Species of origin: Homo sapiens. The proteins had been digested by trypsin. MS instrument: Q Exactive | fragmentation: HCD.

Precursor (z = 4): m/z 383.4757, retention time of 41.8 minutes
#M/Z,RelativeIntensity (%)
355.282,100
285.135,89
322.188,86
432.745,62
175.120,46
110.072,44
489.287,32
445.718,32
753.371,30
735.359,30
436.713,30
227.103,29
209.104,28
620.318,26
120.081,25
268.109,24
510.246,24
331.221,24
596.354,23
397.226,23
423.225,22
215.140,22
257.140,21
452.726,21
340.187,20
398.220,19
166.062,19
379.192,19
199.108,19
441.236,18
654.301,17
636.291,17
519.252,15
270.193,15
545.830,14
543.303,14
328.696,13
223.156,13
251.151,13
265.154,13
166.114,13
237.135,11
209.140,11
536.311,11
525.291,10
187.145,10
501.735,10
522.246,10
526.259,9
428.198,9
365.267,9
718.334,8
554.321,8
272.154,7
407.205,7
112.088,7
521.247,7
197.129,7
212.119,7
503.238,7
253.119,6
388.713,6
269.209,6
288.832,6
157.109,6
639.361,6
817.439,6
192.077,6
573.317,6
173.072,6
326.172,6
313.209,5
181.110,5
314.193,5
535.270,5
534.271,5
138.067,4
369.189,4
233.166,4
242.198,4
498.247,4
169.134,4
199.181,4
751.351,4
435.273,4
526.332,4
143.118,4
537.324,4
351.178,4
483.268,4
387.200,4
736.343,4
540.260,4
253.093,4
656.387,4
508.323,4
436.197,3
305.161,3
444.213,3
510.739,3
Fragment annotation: 175.120 -> y1 +R, 331.221 -> y2 +R, 166.114 -> y2^2+, 543.303 -> y4 +PD, 272.154 -> y4^2+, 656.387 -> y5 +L, 328.696 -> y5^2+, 397.226 -> y6^2+ +H, 265.154 -> y6^3+, 432.745 -> y7^2+ +A, 288.832 -> y7^3+, 489.287 -> y8^2+ +I, 545.830 -> y9^2+ +L, 596.354 -> y10^2+ +T, 227.103 -> b2 +PE, 340.187 -> b3 +L, 441.236 -> b4 +T, 554.321 -> b5 +L, 157.109 -> y1-18, 313.209 -> y2-18, 314.193 -> y2-17, 525.291 -> y4-18, 639.361 -> y5-17, 388.713 -> y6-17^2+, 423.225 -> b4-18, 536.311 -> b5-18, 199.108 -> a2, 322.188 -> int. IAH, 326.172 -> int. LPD, 369.189 -> int. PDR, 435.273 -> int. LIAH, 110.072 -> Imm-H, 112.088 -> Imm-R-17
First choice: PELTLIAHLPDRR, confident, 99%
Calculated mass: 1529.8678 Da
Precursor error: +3.8 ppm
Taxon: Homo sapiens
Precursor neutral mass: 1529.874 Da
Specificity: one end was not made by the enzyme